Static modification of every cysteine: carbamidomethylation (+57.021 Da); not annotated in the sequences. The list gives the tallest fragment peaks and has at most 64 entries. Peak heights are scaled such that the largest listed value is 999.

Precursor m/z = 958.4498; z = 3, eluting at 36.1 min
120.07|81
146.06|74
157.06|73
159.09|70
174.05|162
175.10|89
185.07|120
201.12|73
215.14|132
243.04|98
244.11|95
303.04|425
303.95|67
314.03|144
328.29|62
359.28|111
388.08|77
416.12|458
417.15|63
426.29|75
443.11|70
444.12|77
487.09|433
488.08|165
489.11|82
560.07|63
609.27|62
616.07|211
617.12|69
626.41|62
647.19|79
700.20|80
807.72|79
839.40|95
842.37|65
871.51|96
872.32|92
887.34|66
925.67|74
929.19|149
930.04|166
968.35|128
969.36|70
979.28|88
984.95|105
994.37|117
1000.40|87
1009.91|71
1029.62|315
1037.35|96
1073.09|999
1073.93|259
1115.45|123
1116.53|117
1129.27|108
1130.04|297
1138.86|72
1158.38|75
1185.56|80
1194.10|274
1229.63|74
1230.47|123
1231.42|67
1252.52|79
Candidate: (+42.01)-MEIAEISAEDEDVFHFETEHLALR
Probability correct: 99%
Also possible: -
Mods: acetylation on the N-terminus | Error: +1.7 ppm | Matched intensity: 63% | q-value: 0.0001 | Protein's organism: Drosophila melanogaster | Measured neutral mass: 2872.328 Da | Order not fixed by the main ion series: D10-E11, D12-V13, T18-E19, H20-L21, A22-R24
Matched peaks:
120.07|81 (imm F)
146.06|74 (a1)
157.06|73 (y1-18)
159.09|70 (?)
174.05|162 (b1)
175.10|89 (?)
185.07|120 (?)
201.12|73 (?)
215.14|132 (?)
243.04|98 (?)
244.11|95 (?)
303.04|425 (b2)
303.95|67 (?)
314.03|144 (?)
328.29|62 (?)
359.28|111 (y3)
388.08|77 (a3)
416.12|458 (b3)
417.15|63 (b3 iso1)
426.29|75 (?)
443.11|70 (?)
444.12|77 (?)
487.09|433 (b4)
488.08|165 (b4 iso1)
489.11|82 (?)
560.07|63 (?)
609.27|62 (y5)
616.07|211 (b5)
617.12|69 (b5 iso1)
626.41|62 (?)
647.19|79 (?)
700.20|80 (y11^2)
807.72|79 (y13^2)
839.40|95 (y7)
842.37|65 (?)
871.51|96 (?)
872.32|92 (?)
887.34|66 (b8)
925.67|74 (?)
929.19|149 (y15^2)
930.04|166 (?)
968.35|128 (y8)
969.36|70 (y8 iso1)
979.28|88 (?)
984.95|105 (y16-18^2)
994.37|117 (y16^2)
1000.40|87 (?)
1009.91|71 (?)
1029.62|315 (y17^2)
1037.35|96 (?)
1073.09|999 (y18^2)
1073.93|259 (?)
1115.45|123 (y9)
1116.53|117 (?)
1129.27|108 (?)
1130.04|297 (y19^2)
1138.86|72 (?)
1158.38|75 (?)
1185.56|80 (?)
1194.10|274 (y20^2)
1229.63|74 (y21^2)
1230.47|123 (?)
1231.42|67 (?)
1252.52|79 (y10)

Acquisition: The study's record names Drosophila melanogaster and Homo sapiens. Sample details: strain: S2. Proteins were proteolysed with trypsin. The data come from Orbitrap Fusion. MS2 resolution: low (0.5 m/z tolerance).